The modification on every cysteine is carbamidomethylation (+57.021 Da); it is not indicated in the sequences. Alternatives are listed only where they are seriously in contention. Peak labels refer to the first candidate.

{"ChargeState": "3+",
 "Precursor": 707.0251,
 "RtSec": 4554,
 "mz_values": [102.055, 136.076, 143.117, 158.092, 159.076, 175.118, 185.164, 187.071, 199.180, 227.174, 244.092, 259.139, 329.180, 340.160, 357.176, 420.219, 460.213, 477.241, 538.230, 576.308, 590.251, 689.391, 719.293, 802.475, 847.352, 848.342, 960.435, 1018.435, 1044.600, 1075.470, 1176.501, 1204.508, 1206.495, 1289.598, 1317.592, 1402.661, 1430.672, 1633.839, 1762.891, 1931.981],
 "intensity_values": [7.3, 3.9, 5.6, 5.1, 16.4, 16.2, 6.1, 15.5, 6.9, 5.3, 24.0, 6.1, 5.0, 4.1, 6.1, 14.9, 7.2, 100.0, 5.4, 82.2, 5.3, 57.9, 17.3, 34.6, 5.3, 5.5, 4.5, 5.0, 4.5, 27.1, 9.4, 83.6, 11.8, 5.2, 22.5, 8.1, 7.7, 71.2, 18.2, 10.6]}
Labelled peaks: y1 at 175.12 | y4 at 420.22 | y5 at 477.24 | y6 at 576.31 | y7 at 689.39 | y8 at 802.48 | y10 at 1044.60 | y16 at 1762.89 | b2 at 187.07 | b3 at 244.09 | b4 at 357.18 | b7 at 719.29 | b8 at 847.35 | b9 at 960.44 | b10 at 1075.47 | b11 at 1204.51 | b12 at 1317.59 | b13 at 1430.67 | y1-17 at 158.09 | y2-17 at 259.14 | y5-17 at 460.21 | a2 at 159.08 | a4 at 329.18 | a12 at 1289.60 | IL-28 internal at 199.18 | IL internal at 227.17 | PNQ internal at 340.16 | imm E at 102.06
Peptide matches:
1. DAGLEPNQIDEILLVGGSTR, carrying a sodium ion in place of a proton (+21.982 Da) at an undetermined site, very likely, 90%

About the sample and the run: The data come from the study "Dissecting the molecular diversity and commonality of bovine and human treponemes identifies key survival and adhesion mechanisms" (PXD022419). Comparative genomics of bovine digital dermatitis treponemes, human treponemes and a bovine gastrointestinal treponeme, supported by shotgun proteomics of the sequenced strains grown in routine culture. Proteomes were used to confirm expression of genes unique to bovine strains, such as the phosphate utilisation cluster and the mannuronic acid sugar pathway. Conditions of this sample: material: cell pellet. The protease here was trypsin. Measurements were performed with Q Exactive as the instrument.